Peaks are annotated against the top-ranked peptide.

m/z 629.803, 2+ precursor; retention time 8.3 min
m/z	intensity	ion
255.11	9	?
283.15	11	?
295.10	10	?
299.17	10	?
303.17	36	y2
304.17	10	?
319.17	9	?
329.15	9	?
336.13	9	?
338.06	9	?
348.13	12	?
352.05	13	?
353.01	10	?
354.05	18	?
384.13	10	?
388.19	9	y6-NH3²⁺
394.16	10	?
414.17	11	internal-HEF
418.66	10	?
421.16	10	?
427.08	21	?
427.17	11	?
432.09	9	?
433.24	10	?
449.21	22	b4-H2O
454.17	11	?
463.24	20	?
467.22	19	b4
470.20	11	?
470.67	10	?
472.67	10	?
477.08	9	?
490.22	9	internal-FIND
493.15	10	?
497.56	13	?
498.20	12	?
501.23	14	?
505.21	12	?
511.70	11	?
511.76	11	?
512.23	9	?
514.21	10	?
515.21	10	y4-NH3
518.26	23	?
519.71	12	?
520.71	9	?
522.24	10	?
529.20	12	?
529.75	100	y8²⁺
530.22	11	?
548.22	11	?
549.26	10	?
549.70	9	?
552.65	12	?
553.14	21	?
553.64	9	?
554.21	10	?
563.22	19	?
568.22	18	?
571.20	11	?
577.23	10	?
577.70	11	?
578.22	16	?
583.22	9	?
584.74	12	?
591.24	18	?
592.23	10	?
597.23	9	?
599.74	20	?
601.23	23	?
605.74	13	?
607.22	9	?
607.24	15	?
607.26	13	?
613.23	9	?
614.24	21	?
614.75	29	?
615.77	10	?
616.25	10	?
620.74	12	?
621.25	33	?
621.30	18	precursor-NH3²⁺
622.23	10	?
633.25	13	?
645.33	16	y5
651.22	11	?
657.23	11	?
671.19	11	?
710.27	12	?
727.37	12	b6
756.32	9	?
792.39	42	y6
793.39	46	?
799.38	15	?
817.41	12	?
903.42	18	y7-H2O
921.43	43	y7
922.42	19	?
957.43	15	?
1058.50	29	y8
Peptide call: TVHEFINDQR
Reliability: confident, 99%
Other candidates: none
Chemical formula: C54H83N17O18 | Backbone bonds with an ion: 6 of 9 | Order not shown by the fragments: T1-V2, N7-D8, Q9-R10

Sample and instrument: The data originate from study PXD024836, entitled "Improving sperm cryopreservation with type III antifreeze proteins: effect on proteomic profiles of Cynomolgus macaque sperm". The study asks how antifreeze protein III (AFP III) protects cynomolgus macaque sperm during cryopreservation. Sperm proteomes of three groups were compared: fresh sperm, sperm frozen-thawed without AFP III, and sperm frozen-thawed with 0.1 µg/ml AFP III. Washed sperm were sonicated in lysis buffer, and protein was quantified by BCA and digested with trypsin. Peptides were separated on a 25 cm C18 column with a nanoElute UHPLC and analysed label-free on a timsTOF Pro in PASEF mode. Peptides were produced with trypsin as the protease. Instrument | timsTOF Pro.